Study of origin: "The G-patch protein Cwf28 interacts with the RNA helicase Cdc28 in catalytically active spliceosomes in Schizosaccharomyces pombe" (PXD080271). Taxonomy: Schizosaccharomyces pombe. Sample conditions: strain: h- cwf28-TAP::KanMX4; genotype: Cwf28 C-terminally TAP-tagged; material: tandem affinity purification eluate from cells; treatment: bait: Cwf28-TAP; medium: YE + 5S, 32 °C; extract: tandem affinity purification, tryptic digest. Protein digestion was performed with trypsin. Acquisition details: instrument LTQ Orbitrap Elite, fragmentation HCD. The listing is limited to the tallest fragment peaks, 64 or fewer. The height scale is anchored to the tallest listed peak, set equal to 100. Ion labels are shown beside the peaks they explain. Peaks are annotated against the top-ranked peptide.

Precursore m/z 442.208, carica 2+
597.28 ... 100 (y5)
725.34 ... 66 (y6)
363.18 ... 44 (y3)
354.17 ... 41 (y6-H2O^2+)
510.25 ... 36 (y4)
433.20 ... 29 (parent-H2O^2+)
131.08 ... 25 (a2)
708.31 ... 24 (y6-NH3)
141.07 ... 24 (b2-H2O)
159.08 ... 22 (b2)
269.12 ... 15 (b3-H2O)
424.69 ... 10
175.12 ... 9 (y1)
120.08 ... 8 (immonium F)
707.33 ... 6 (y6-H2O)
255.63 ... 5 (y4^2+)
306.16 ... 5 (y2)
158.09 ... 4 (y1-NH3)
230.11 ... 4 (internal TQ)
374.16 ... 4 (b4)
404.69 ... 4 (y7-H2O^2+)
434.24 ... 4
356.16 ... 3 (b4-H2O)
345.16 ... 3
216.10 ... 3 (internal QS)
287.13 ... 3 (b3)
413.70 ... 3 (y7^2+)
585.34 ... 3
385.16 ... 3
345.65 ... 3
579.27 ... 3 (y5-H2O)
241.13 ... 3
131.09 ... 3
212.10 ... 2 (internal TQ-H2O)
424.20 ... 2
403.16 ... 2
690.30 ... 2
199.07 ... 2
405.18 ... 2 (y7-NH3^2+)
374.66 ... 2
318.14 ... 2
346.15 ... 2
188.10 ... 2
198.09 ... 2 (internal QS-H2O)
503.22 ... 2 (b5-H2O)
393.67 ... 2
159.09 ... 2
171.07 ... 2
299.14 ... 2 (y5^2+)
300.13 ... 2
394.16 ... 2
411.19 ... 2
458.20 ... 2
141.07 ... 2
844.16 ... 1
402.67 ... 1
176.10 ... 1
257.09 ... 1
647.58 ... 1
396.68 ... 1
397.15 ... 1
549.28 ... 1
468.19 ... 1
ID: GTQSFGMR - 0.99
Mods: none | Monoisotopic mass: 882.4018 Da | Explained intensity: 87% | Bonds covered: 7 of 7 | Measured neutral mass: 882.401 Da